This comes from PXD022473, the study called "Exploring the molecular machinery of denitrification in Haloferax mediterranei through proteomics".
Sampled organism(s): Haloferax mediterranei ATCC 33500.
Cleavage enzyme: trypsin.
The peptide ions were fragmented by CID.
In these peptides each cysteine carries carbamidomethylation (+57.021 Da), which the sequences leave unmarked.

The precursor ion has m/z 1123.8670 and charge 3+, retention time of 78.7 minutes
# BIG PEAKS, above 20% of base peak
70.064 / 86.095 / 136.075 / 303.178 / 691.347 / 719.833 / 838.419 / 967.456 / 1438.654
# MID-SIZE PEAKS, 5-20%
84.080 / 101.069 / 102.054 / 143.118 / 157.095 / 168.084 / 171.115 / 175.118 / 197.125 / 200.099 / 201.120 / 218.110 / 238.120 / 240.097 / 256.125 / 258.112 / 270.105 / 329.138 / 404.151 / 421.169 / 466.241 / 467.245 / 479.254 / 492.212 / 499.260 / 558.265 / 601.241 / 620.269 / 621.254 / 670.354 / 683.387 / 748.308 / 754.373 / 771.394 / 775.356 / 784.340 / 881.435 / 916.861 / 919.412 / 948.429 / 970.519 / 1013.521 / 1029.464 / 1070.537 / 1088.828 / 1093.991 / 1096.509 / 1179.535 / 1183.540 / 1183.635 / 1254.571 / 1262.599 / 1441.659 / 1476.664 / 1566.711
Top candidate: GIEQAK(carb)TELGIEYQEAQPSASEEFPQYQR (highly likely, 90%)
Modifications: carbamylation on K6
Molecular formula: C146H221N39O53
Calculated mass: 3368.5797 Da
Error: -0.2 ppm
From protein: ABC transporter (HFX_1477, I3R4M5)
Stretches of unproven order: G1-I2, E3-A5, E8-L9, Y13-A16, P18-S19, P25-Q26
Matched peaks: 175.12 = y1 | 303.18 = y2 | 466.24 = y3 | 691.35 = y5 | 838.42 = y6 | 967.46 = y7 | 1096.51 = y8 | 1183.54 = y9 | 1254.57 = y10 | 1438.65 = y12 | 719.83 = y12++ | 1566.71 = y13 | 1029.46 = y17++ | 1093.99 = y18++ | 171.12 = b2 | 499.26 = b5 | 670.35 = b6 | 771.39 = b7 | 1013.52 = b9 | 1070.54 = b10 | 1183.64 = b11 | 775.36 = y13-NH3++ | 754.37 = b7-NH3 | 143.12 = a2 | 421.17 = internal-EYQ | 492.21 = internal-YQEA | 70.06 = immonium P | 86.10 = immonium L/I | 102.05 = immonium E | 136.08 = immonium Y